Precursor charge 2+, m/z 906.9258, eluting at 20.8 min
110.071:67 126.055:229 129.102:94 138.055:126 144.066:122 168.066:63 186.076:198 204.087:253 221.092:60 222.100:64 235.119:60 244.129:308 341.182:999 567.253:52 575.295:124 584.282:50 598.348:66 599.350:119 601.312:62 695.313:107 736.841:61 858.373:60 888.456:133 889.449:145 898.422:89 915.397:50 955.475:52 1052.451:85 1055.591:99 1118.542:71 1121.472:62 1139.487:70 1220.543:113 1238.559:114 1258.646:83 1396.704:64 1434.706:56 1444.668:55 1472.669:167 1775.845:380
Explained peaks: y3 = 341.182, y2 = 244.129, b13 = 1472.669, y5 = 575.295, b11 = 1238.559, b11-H2O = 1220.543, b6 = 695.313, b9 = 1052.451, y10 = 1118.542, b10 = 1139.487, H immonium = 110.071, b10-H2O = 1121.472, b13++ = 736.841, int YG = 221.092, b7 = 858.373, int PH = 235.119, a13 = 1444.668, b5 = 567.253, y9 = 955.475, b8 = 915.397
Match: DSINHQYGHSVPHPPQ
Probability: 0.99
Formula: C79H113N25O25; Calculated monoisotopic mass: 1811.8339 Da; Matched intensity: 52%; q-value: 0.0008; Protein: PDZ and LIM domain protein 3 isoform X1 (LOC103517780, A0A1S3DG36); Position in protein: 260-275; Order taken from the database: D1-H5, P12-H13, P15-Q16

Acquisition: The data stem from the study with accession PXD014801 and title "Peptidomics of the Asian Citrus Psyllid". In terms of species, the sample is from Diaphorina citri. The analysis was done without digesting the sample with a protease. MS used: Orbitrap Fusion Lumos.